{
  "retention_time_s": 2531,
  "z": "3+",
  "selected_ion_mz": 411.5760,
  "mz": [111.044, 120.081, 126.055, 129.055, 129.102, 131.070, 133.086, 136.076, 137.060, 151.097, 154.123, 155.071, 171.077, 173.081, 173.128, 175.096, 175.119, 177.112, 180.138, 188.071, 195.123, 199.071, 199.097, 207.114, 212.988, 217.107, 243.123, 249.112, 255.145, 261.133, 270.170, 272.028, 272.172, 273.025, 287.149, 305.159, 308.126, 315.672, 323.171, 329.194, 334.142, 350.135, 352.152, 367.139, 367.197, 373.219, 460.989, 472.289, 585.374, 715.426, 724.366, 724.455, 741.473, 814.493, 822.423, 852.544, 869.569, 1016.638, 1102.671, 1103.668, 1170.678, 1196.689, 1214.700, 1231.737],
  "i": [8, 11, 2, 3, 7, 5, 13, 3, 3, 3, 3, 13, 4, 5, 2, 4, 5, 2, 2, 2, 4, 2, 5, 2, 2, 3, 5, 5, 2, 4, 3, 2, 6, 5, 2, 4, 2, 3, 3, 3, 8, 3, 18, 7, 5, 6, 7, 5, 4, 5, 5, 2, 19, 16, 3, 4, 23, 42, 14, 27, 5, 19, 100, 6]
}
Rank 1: ESFKRLVTPR, secure, 99%
PTMs: none
Molecular formula: C55H93N17O15
Monoisotopic mass: 1231.7037 Da
Precursor mass error: +2.0 ppm
Intensity explained: 31%
Cleavages seen: 9 of 9
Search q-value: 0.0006
Protein: A-kinase anchor protein 12 (AKAP12, Q02952)
Residues: 760-769
Organism: Homo sapiens
Fragment matches: 120.081 (immonium F); 175.119 (y1); 199.071 (b2-H2O); 255.145 (y2-NH3); 272.172 (y2); 315.672 (b5-H2O++); 373.219 (y3); 472.289 (y4); 585.374 (y5); 741.473 (y6); 852.544 (y7-NH3); 869.569 (y7); 1016.638 (y8); 1103.668 (y9)

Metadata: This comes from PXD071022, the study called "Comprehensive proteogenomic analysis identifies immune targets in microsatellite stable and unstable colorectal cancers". Sample source (organism): Homo sapiens. HLA class I immunopeptidomics of primary colorectal tumours was combined with matched RNA-seq. The aim was to find tumour-associated and aberrantly expressed tumour-specific antigens, and to test whether microsatellite-stable tumours are antigen poor compared with microsatellite-unstable ones. Each tumour gave one immunoprecipitation, injected twice. Recorded for this sample: material: primary tumor tissue (colon); clinical group: colorectal adenocarcinoma; extract: HLA class I peptides (W6/32 immunoprecipitation). No digest: the peptides were measured without adding a protease. The instrument was Orbitrap Ascend.